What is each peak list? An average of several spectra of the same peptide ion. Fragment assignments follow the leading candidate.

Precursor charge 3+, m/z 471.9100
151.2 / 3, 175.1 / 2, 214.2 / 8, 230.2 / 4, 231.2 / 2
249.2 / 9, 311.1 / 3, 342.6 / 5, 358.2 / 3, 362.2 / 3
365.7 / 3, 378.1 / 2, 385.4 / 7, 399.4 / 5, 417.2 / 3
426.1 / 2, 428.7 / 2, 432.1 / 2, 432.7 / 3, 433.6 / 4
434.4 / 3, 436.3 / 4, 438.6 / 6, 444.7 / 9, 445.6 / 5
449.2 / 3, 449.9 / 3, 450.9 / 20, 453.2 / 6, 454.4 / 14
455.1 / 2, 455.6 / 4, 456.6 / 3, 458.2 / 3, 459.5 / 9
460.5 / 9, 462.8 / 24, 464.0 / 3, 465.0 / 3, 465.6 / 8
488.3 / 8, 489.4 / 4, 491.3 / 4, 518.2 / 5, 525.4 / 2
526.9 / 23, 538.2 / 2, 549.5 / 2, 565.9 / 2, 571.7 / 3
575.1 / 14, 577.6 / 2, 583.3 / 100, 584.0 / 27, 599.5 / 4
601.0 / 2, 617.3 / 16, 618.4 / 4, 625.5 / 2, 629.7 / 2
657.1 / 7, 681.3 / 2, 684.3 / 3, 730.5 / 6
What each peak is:
175.1 y1
417.2 y3
488.3 y4
617.3 y5
730.5 y6
526.9 y9^2
583.3 y10^2
249.2 b2
362.2 b3
684.3 b6
618.4 y5 13C
Peptide: TM(ox)LANHLEALER 0.99
Elemental formula: C59H100N18O20S | Monoisotopic mass: 1412.7082 Da | Intensity explained: 38% | Bond coverage: 7 of 11 | Protein match: INO80 complex subunit 1 (iec1, Q9UTM0) | Residues: 212-223 | Species: Schizosaccharomyces pombe | Order not shown by the fragments: T1-M2, A4-H6, L10-E11

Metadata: Organism(s): Schizosaccharomyces pombe. The peptide ions were fragmented by CID. MS2 resolution: low (0.5 m/z tolerance).